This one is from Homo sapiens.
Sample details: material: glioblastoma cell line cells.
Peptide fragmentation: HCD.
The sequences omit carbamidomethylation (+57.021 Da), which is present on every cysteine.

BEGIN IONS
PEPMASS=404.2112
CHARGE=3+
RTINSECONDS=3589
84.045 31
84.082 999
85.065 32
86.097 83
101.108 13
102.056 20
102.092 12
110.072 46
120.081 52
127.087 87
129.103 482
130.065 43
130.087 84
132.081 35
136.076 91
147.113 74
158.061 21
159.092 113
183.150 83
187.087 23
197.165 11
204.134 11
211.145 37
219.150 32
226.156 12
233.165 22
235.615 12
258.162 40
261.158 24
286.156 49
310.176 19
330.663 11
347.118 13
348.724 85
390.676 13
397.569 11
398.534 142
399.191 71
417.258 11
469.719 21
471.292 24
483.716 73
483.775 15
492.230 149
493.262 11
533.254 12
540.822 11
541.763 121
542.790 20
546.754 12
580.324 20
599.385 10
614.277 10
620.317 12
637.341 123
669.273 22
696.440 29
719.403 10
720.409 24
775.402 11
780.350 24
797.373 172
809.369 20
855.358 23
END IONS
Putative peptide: KVWCGYRNK (0.99)
Modifications: only the fixed ones; Theoretical neutral mass: 1209.6077 Da; Protein: C-Jun-amino-terminal kinase-interacting protein 4 (SPAG9, O60271); Location: 1059-1067; Protein's organism: Homo sapiens; Precursor neutral mass: 1209.612 Da; Order not shown by the fragments: none
Fragment ions: 147.113 -> y1 | 261.158 -> y2 | 417.258 -> y3 | 580.324 -> y4 | 637.341 -> y5 | 797.373 -> y6 | 399.191 -> y6²⁺ | 492.230 -> y7²⁺ | 541.763 -> y8²⁺ | 129.103 -> y1-H2O | 130.087 -> y1-NH3 | 620.317 -> y5-NH3 | 780.350 -> y6-NH3 | 390.676 -> y6-NH3²⁺ | 483.716 -> y7-NH3²⁺ | 533.254 -> y8-NH3²⁺ | 211.145 -> b2-NH3 | 614.277 -> b5-NH3 | 101.108 -> a1 | 398.534 -> precursor-NH3³⁺ | 84.082 -> immonium K-NH3 | 136.076 -> immonium Y | 159.092 -> immonium W